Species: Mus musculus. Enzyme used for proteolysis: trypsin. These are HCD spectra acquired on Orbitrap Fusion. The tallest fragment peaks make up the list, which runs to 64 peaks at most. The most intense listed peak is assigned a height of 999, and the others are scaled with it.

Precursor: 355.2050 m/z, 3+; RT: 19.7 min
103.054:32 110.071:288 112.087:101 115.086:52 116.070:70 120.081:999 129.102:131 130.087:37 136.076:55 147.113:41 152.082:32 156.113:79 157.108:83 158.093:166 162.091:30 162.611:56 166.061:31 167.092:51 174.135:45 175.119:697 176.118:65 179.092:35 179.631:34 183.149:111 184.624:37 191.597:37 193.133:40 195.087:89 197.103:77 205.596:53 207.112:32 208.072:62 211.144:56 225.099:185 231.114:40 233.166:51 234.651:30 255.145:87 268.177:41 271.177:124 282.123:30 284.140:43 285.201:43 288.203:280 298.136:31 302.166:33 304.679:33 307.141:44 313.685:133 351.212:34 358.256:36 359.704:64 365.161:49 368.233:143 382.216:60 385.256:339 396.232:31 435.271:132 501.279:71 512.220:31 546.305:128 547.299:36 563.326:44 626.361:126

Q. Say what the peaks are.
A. {"immonium R-NH3": 112.087, "immonium F": 120.081, "y1-H2O": 157.108, "y1-NH3": 158.093, "y1": 175.119, "b3-H2O^2": 184.624, "b2-NH3": 268.177, "y2-NH3": 271.177, "b2": 285.201, "y2": 288.203, "a3": 358.256, "y3": 435.271, "b4": 501.279, "y4-NH3": 546.305, "y4": 563.326}

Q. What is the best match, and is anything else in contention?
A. RKTDQFLR, probability 99%